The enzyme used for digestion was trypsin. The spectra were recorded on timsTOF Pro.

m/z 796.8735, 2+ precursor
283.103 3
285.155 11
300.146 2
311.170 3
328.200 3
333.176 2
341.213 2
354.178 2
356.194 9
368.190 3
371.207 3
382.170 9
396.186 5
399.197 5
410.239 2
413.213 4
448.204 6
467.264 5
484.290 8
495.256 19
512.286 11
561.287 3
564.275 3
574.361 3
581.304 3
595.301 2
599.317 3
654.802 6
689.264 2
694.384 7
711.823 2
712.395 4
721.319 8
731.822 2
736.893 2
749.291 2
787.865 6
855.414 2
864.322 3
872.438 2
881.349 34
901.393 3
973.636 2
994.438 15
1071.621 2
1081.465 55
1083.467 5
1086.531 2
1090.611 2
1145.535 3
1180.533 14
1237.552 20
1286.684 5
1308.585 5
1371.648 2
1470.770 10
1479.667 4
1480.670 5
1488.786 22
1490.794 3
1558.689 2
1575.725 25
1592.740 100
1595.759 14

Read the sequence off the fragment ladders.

The precursor ion at m/z 796.8735 carries charge 2+, so its neutral mass is 1591.732 Da.

The y ladder begins at 19.018 (water plus a proton) and is read from the C-terminus:
y? 333.176: +314.158 = a gap, perhaps K + W
y? 448.204: +115.028 = D
y? 561.287: +113.083 = L/I
y? 721.319: +160.032 = C(+57.02)
y? 881.349: +160.030 = C(+57.02)
y? 994.438: +113.089 = L/I
y? 1081.465: +87.027 = S
y? 1180.533: +99.068 = V
y? 1237.552: +57.019 = G
y? 1308.585: +71.033 = A
y? 1479.667: +171.082 = a gap, perhaps G + N
MH+ minus the last y ion: 113.07 = L/I

For the b series, read from the N-terminus and start from a proton (1.007):
b? 285.155: +284.148 = a gap, perhaps Q + R
b? 356.194: +71.039 = A
b? 413.213: +57.019 = G
b? 512.286: +99.073 = V
b? 599.317: +87.031 = S
b? 712.395: +113.078 = L/I
b? 872.438: +160.043 = C(+57.02)
b? 1145.535: +273.097 = a gap, perhaps C(+57.02) + L/I, or S + W

Sequence with mass gaps: L{171.082}AGVSLC(+57.02)C(+57.02)LD{314.158}. Mass does not tell L from I, so L stands for either.

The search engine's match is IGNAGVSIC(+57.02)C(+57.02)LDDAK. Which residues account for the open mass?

- GN: calculated 171.064, observed 171.082
- DAK: calculated 314.159, observed 314.158
Whole peptide: calculated 1591.733 Da, measured 1591.732.

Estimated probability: 99%
Peaks accounted for: 285.155 (b3), 328.200 (a4), 333.176 (y3), 356.194 (b4), 396.186 (b5-NH3), 413.213 (b5), 448.204 (y4), 484.290 (a6), 495.256 (b6-NH3), 512.286 (b6), 561.287 (y5), 581.304 (b7-H2O), 599.317 (b7), 654.802 (y12²⁺), 694.384 (b8-H2O), 711.823 (y13²⁺), 712.395 (b8), 721.319 (y6), 731.822 (y14-NH3²⁺), 787.865 (precursor-H2O²⁺), 855.414 (b9-NH3), 864.322 (y7-NH3), 872.438 (b9), 881.349 (y7), 994.438 (y8), 1081.465 (y9), 1145.535 (b11), 1180.533 (y10), 1237.552 (y11), 1308.585 (y12), 1479.667 (y14), 1480.670 (y14 13C), 1592.740 (precursor)